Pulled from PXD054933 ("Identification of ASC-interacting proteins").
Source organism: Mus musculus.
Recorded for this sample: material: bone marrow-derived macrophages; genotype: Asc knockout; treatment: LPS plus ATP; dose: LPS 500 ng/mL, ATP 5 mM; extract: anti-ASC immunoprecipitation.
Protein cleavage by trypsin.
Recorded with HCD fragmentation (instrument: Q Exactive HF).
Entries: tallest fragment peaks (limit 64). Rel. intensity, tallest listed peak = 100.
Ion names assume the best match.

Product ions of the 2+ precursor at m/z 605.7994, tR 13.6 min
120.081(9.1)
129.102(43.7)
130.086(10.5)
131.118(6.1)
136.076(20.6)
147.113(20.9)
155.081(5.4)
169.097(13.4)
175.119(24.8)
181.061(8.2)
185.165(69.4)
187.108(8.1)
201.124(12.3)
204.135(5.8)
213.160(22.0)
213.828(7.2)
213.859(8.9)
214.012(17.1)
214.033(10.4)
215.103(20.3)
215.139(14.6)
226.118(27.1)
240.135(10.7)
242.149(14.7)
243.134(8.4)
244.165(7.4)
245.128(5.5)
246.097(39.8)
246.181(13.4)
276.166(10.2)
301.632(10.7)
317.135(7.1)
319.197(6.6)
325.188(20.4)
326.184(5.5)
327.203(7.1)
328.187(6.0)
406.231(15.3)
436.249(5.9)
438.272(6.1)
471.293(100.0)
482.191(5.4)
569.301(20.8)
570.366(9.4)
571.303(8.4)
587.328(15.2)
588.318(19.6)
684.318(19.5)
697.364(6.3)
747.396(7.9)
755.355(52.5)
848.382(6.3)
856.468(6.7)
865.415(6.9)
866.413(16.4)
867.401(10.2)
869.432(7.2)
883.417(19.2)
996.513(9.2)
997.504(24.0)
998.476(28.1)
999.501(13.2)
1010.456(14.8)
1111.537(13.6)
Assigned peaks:
147.113  y(1) +K
319.197  y(3) +TA
406.231  y(4) +S
569.301  y(5) +Y
684.318  y(6) +D
755.355  y(7) +A
883.417  y(8) +Q
996.513  y(9) +L
1111.537  y(10) +D
215.103  b(2) +VD
328.187  b(3) +L
129.102  y(1)-H2O
130.086  y(1)-NH3
201.124  y(2)-NH3
865.415  y(8)-H2O
187.108  a(2)
136.076  Imm-Y
Best match: VDLQADYSTAK
Match confidence: secure
Elemental formula: C52H83N13O20 | Calculated monoisotopic mass: 1209.5877 Da | Precursor error: -2.9 ppm | Share of listed intensity explained: 30% | From protein: Inhibitor of nuclear factor kappa-B kinase subunit epsilon (Ikbke, Q9R0T8) | Residues: 408-418 | Observed mass: 1209.584 Da